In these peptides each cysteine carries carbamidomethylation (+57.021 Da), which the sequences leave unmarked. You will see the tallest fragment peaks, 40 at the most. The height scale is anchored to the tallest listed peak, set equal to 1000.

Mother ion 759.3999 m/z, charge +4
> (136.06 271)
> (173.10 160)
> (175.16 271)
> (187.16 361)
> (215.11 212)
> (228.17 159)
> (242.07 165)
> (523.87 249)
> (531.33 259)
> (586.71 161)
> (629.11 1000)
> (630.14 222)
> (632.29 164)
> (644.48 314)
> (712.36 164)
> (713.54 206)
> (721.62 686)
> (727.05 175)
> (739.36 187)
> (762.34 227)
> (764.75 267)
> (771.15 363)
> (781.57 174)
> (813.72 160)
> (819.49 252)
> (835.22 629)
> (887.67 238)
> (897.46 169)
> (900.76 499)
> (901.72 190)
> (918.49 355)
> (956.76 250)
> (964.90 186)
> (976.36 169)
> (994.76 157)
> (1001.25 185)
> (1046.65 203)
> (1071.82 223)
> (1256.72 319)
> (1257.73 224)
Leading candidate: ITGDELTYTLQMGAVGQPLQHHLAATLR
Conf.: 99%
Modified residues: none | Molecular formula: C133H216N38O41S | Precursor error: -0.0 ppm | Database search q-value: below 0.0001 | Protein's organism: Mycolicibacterium smegmatis | Order taken from the database: I1-T2, G3-Y8, T9-L10, G13-A14, G16-Q17, P18-L19, A24-L27
Fragment matches:
175.16	y1
531.33	y5
644.48	y6
781.57	y7
918.49	y8
1046.65	y9
523.87	y9²⁺
1256.72	y11
629.11	y11²⁺
721.62	y13²⁺
771.15	y14²⁺
835.22	y16²⁺
900.76	y17²⁺
964.90	y18²⁺
1071.82	y20²⁺
215.11	b2
187.16	a2
712.36	b7-H2O or b13²⁺
136.06	immonium Y
1257.73	y11 13C

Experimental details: Organism: Mycolicibacterium smegmatis. The sample was digested using trypsin. Spectrometer: Orbitrap Fusion. The fragment scans are low resolution (about ±0.5 m/z).